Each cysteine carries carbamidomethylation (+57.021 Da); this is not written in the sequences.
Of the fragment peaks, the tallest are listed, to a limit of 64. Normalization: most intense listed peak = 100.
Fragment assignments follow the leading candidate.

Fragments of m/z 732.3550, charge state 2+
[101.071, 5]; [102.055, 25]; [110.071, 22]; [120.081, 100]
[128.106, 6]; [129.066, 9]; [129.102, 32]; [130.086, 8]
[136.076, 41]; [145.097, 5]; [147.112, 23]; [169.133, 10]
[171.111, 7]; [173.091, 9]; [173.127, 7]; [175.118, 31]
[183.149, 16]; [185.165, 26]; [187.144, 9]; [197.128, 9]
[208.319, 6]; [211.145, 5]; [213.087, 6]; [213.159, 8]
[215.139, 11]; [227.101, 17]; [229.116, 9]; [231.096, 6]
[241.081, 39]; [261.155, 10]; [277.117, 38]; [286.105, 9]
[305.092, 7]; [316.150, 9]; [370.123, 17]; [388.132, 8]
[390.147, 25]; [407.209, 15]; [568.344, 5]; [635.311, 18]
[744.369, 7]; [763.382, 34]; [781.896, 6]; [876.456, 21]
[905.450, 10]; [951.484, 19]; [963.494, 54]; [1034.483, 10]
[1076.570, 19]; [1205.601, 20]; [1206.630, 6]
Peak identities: 175.118 -> y1 +R, 407.209 -> y3 +TM, 635.311 -> y5 +DI, 763.382 -> y6 +Q, 876.456 -> y7 +L, 963.494 -> y8 +S, 1076.570 -> y9 +L, 1205.601 -> y10 +E, 388.132 -> b3 +EEE, 241.081 -> b2-H2O, 370.123 -> b3-H2O, 102.055 -> a1, 231.096 -> a2, 101.071 -> immonium Q
Sequence: EEELSLQDITMR
Confidence in the match: secure, 99%
Elemental formula: C60H102N16O24S
Calculated mass: 1462.6974 Da
Mass error: -1.3 ppm
Explained intensity: 36%
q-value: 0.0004
Source protein: Actin-binding protein WASF1 (Wasf1, Q8R5H6)

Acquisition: Sample: Mus musculus. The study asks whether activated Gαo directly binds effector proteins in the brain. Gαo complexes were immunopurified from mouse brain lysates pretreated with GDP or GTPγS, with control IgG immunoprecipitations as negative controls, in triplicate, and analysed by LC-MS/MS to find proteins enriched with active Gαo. The sample: material: whole brain lysate immunoprecipitate; treatment: anti-Gαo IP, GTPγS; dose: 100 µM nucleotide; extract: gel plug in-gel tryptic digest. Proteolytic enzyme: trypsin. The experiment used Q Exactive Plus as its mass spectrometer.